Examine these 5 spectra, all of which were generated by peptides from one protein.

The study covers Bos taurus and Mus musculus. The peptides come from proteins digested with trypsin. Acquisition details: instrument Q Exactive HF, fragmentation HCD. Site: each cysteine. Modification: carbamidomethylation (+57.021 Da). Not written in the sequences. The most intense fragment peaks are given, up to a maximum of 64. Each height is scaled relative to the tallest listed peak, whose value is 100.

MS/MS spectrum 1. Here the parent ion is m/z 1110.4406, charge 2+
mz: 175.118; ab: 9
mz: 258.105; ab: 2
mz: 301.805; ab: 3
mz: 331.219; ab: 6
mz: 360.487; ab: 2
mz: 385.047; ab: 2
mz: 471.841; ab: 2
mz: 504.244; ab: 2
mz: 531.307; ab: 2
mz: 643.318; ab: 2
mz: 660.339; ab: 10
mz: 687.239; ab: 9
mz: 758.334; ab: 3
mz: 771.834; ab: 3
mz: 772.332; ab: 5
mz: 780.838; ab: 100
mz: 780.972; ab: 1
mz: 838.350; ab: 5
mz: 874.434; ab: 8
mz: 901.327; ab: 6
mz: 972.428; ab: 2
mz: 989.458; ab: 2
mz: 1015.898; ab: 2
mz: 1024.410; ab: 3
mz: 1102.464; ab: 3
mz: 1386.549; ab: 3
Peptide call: GDQEDDPGCQEDVDEAERR
Chance of being right: 99%
Peak annotations:
m/z 175.118: y(1)
m/z 258.105: internal QE
m/z 331.219: y(2)
m/z 643.318: y(5)-NH3
m/z 660.339: y(5)
m/z 687.239: internal PGCQED
m/z 758.334: y(6)-NH3
m/z 771.834: y(13)-H2O²⁺
m/z 772.332: y(13)-NH3²⁺
m/z 780.838: y(13)²⁺
m/z 838.350: y(14)²⁺
m/z 874.434: y(7)
m/z 972.428: y(8)-NH3
m/z 989.458: y(8)
m/z 1015.898: y(17)-NH3²⁺
m/z 1024.410: y(17)²⁺

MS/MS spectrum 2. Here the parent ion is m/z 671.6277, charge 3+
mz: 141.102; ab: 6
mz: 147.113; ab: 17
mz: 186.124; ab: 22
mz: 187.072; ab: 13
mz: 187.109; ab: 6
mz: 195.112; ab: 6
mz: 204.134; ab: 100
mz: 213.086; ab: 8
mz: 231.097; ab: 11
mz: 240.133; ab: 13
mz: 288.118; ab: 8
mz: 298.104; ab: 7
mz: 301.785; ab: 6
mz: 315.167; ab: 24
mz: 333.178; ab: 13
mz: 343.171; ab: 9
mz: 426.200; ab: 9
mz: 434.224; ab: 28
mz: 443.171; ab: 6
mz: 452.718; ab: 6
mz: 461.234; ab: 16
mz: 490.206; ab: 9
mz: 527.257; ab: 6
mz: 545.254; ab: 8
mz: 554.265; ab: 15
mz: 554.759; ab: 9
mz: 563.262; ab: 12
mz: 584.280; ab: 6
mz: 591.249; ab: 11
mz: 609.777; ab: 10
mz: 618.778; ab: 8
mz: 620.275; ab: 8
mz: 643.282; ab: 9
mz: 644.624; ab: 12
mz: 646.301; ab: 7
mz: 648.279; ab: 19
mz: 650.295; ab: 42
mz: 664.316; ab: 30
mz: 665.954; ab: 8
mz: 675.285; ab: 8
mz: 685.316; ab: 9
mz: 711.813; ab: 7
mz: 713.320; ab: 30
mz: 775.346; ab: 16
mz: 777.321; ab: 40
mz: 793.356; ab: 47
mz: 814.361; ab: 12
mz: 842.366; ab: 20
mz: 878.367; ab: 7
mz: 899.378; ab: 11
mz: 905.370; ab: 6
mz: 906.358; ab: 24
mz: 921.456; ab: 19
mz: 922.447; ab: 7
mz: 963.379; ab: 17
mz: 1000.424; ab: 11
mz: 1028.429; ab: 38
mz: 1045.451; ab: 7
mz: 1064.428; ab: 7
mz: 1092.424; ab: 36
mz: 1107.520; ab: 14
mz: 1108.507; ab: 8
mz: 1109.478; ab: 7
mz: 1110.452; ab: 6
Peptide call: RGEM[Oxidation]TGEEGEKETETEGK
Chance of being right: 99%
Peak annotations:
m/z 147.113: y(1)
m/z 186.124: y(2)-H2O
m/z 187.072: internal GE
m/z 187.109: y(2)-NH3
m/z 204.134: y(2)
m/z 213.086: internal ET-H2O
m/z 231.097: internal ET
m/z 288.118: internal TGE
m/z 315.167: y(3)-H2O
m/z 333.178: y(3)
m/z 343.171: b(3)
m/z 434.224: y(4)
m/z 452.718: y(8)-NH3²⁺
m/z 461.234: y(8)²⁺
m/z 490.206: b(4)
m/z 527.257: b(5)-CH4SO
m/z 545.254: y(5)-H2O
m/z 554.265: y(10)²⁺
m/z 563.262: y(5)
m/z 584.280: b(6)-CH4SO
m/z 591.249: b(5)
m/z 609.777: y(11)-H2O²⁺
m/z 618.778: y(11)²⁺
m/z 646.301: y(6)-H2O
m/z 648.279: b(6)
m/z 650.295: parent-CH4SO³⁺
m/z 664.316: y(6)
m/z 665.954: parent-NH3³⁺
m/z 675.285: b(12)²⁺
m/z 711.813: y(13)²⁺
m/z 713.320: b(7)-CH4SO
m/z 775.346: y(7)-H2O
m/z 777.321: b(7)
m/z 793.356: y(7)
m/z 842.366: b(8)-CH4SO
m/z 878.367: a(8)
m/z 905.370: b(16)²⁺
m/z 906.358: b(8)
m/z 921.456: y(8)
m/z 963.379: b(9)
m/z 1028.429: b(10)-CH4SO
m/z 1064.428: a(10)
m/z 1092.424: b(10)
m/z 1107.520: y(10)

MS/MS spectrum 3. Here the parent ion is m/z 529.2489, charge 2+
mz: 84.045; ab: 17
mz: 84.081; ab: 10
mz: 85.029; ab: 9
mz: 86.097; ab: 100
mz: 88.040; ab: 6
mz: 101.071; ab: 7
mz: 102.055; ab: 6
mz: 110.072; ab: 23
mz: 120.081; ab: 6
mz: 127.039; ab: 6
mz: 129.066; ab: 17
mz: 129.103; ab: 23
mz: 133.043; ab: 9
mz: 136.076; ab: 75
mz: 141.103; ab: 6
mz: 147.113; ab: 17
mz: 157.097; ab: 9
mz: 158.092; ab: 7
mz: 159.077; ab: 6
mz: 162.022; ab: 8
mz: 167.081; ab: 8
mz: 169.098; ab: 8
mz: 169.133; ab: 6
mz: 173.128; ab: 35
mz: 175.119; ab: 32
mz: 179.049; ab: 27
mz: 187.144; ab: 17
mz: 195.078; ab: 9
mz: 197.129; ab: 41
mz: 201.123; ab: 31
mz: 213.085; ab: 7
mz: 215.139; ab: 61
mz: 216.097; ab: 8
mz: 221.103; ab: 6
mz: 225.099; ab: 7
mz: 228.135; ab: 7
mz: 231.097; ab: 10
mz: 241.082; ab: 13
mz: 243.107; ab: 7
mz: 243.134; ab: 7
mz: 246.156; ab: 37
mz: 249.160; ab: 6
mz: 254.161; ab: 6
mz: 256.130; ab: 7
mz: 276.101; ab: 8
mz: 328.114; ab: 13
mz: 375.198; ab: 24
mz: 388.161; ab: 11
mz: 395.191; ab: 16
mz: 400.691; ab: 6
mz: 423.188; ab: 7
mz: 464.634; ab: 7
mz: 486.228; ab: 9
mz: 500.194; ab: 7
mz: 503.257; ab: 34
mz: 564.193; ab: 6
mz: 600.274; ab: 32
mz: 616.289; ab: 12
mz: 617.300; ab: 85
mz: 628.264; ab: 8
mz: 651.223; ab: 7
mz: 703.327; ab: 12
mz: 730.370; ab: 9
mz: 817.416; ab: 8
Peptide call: [Gln->pyro-Glu]-QESLNQEAR
Chance of being right: 99%
Peak annotations:
m/z 84.045: a(1)
m/z 86.097: immonium L/I
m/z 101.071: immonium Q
m/z 102.055: immonium E
m/z 158.092: y(1)-NH3
m/z 173.128: internal SL-CO
m/z 175.119: y(1)
m/z 201.123: internal SL
m/z 213.085: a(2)
m/z 228.135: internal LN
m/z 241.082: b(2)
m/z 243.107: internal NQ
m/z 246.156: y(2)
m/z 328.114: b(3)
m/z 375.198: y(3)
m/z 423.188: b(4)-H2O
m/z 486.228: y(4)-NH3
m/z 503.257: y(4)
m/z 600.274: y(5)-NH3
m/z 617.300: y(5)
m/z 817.416: y(7)

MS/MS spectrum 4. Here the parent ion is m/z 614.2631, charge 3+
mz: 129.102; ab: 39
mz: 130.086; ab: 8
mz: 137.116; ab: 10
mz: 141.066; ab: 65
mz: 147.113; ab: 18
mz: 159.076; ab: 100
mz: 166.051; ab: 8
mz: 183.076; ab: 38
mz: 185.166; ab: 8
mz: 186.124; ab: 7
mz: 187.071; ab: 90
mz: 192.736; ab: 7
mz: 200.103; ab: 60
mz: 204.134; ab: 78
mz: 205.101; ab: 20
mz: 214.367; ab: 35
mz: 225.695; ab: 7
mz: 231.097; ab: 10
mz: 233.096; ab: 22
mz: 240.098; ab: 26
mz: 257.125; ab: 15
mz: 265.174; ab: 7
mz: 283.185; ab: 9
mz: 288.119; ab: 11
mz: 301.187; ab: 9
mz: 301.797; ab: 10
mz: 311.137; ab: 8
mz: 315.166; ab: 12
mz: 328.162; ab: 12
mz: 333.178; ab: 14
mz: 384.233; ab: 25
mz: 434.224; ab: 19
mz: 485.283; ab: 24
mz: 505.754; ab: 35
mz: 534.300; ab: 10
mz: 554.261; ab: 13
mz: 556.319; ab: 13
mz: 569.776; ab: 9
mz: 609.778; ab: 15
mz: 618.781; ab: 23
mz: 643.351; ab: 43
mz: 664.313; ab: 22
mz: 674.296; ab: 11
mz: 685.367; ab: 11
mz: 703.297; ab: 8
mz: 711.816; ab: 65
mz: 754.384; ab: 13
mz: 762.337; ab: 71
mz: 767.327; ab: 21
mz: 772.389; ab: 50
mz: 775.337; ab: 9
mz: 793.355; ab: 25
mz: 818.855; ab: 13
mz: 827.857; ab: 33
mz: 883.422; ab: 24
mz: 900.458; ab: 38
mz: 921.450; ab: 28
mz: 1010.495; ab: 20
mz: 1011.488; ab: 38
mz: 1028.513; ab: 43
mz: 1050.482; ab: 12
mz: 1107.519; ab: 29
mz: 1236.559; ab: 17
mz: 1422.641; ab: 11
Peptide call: GEMTGEEGEKETETEGK
Chance of being right: 99%
Peak annotations:
m/z 129.102: y(1)-H2O
m/z 130.086: y(1)-NH3
m/z 147.113: y(1)
m/z 159.076: a(2)
m/z 186.124: y(2)-H2O
m/z 187.071: b(2)
m/z 204.134: y(2)
m/z 205.101: internal MT-CO
m/z 231.097: internal ET
m/z 233.096: internal MT
m/z 288.119: internal TGE
m/z 315.166: y(3)-H2O
m/z 333.178: y(3)
m/z 434.224: y(4)
m/z 554.261: y(10)²⁺
m/z 609.778: y(11)-H2O²⁺
m/z 618.781: y(11)²⁺
m/z 664.313: y(6)
m/z 674.296: y(12)-H2O²⁺
m/z 703.297: y(13)-NH3²⁺
m/z 711.816: y(13)²⁺
m/z 762.337: y(14)²⁺
m/z 775.337: y(7)-H2O
m/z 793.355: y(7)
m/z 818.855: y(15)-H2O²⁺
m/z 827.857: y(15)²⁺
m/z 921.450: y(8)
m/z 1050.482: y(9)
m/z 1107.519: y(10)
m/z 1236.559: y(11)

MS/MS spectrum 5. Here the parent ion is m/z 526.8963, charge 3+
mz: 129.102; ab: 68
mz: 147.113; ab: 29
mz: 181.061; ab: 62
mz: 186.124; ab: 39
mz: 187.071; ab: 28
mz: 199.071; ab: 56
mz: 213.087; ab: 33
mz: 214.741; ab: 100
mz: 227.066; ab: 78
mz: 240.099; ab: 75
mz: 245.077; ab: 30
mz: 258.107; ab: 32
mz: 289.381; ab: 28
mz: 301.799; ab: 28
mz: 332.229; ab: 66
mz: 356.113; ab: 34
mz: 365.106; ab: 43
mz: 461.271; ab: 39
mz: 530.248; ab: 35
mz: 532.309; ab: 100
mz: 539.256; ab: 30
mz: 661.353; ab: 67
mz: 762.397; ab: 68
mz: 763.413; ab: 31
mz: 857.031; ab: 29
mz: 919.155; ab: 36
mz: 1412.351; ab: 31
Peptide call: EDEQEGETEAEGKK
Chance of being right: 99%
Peak annotations:
m/z 129.102: y(1)-H2O
m/z 147.113: y(1)
m/z 186.124: internal GK
m/z 187.071: internal EG
m/z 227.066: b(2)-H2O
m/z 240.099: internal EQ-H2O
m/z 245.077: b(2)
m/z 258.107: internal EQ
m/z 332.229: y(3)
m/z 356.113: b(3)-H2O
m/z 461.271: y(4)
m/z 530.248: y(10)-H2O²⁺
m/z 532.309: y(5)
m/z 539.256: y(10)²⁺
m/z 661.353: y(6)
m/z 762.397: y(7)

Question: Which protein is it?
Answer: Sodium/potassium/calcium exchanger 1 (Slc24a1, Q91WD8, Mus musculus).

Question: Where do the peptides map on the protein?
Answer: QESLNQEAR (659-667), GDQEDDPGCQEDVDEAERR (701-719), RGEMTGEEGEKETETEGK (719-736), GEMTGEEGEKETETEGK (720-736), EDEQEGETEAEGKK (774-787).

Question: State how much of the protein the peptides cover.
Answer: They account for 59 of the protein's 1130 residues (5%).